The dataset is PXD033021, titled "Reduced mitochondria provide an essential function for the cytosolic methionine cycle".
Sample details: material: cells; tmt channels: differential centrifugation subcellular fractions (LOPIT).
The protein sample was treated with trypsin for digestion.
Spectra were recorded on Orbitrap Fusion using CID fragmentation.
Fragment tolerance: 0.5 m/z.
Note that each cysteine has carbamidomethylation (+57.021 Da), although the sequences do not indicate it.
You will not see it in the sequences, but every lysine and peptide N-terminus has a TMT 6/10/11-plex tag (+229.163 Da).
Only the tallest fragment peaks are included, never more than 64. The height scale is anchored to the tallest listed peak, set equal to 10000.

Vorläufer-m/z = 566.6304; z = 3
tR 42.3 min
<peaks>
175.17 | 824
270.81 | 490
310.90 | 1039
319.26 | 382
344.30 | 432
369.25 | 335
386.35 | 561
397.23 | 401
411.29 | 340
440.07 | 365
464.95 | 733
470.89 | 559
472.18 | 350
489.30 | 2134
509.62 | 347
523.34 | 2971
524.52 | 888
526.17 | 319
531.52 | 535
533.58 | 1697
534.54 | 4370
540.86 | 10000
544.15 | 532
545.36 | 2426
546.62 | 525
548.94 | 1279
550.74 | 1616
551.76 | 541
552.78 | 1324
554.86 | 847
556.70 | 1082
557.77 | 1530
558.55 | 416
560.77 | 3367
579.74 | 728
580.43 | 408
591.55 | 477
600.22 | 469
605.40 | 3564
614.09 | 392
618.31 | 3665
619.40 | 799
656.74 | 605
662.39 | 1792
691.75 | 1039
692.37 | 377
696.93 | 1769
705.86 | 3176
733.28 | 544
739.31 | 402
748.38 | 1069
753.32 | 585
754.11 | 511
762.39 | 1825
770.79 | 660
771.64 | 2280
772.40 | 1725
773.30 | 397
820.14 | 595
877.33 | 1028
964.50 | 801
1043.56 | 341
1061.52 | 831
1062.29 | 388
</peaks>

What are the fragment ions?
y1 175.17
y4 489.30
y5 618.31
y6 733.28
y8 877.33
y9 964.50
y10 1061.52
y11^2 579.74
y13^2 656.74
b1 386.35
b3^2 270.81
b4^2 319.26
b9^2 540.86
b10^2 605.40
b11^2 662.39
b12^2 705.86
b13^2 762.39
b3-17 523.34
b12-18^2 696.93
parent-18^3 560.77
b3-17 13C 524.52

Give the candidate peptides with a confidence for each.
RPGPPSGSDENSLR (confident, 99%)

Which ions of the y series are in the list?
y1, y4, y5, y6, y8, y9, y10, y11 and y13.

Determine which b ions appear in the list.
b1, b3, b4, b9, b10, b11, b12 and b13.